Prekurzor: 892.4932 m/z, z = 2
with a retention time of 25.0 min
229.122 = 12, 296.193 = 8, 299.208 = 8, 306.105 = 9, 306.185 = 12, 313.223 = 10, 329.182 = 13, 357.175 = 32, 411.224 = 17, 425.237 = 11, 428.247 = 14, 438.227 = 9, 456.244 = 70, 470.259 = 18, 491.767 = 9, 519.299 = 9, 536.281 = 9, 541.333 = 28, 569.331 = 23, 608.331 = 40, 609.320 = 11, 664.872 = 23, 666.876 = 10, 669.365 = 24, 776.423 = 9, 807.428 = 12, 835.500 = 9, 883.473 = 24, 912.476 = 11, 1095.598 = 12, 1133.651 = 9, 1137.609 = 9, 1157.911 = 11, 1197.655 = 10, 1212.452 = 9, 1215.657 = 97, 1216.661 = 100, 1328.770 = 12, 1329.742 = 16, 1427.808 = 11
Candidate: GGLEVLPQALHNHLASK, probability 0.90
Mods: none; Elemental formula: C79H130N24O23; Matched intensity: 62%; Bonds covered: 4 of 16; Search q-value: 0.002; Protein: Protoporphyrinogen oxidase (Ppox, P51175); Protein positions: 231-247
Fragment assignments:
- 669.37: y6
- 1215.66: y11
- 608.33: y11++
- 664.87: y12++
- 1427.81: y13
- 357.18: b4
- 456.24: b5
- 569.33: b6
- 1197.66: y11-H2O
- 776.42: b8-H2O
- 329.18: a4
- 428.25: a5
- 541.33: a6
- 1216.66: y11 isotope

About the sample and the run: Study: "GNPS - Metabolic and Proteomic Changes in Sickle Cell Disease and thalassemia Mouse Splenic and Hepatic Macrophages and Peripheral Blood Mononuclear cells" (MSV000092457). Organism: Mus musculus. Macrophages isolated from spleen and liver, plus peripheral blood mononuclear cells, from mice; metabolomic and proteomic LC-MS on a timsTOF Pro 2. Sample conditions: material: spleen macrophages; health: beta-thalassemia; genotype: Hbbth3/+ (heterozygous beta1/beta2 globin deletion). enzyme=trypsin. Spectrometer: timsTOF Pro 2.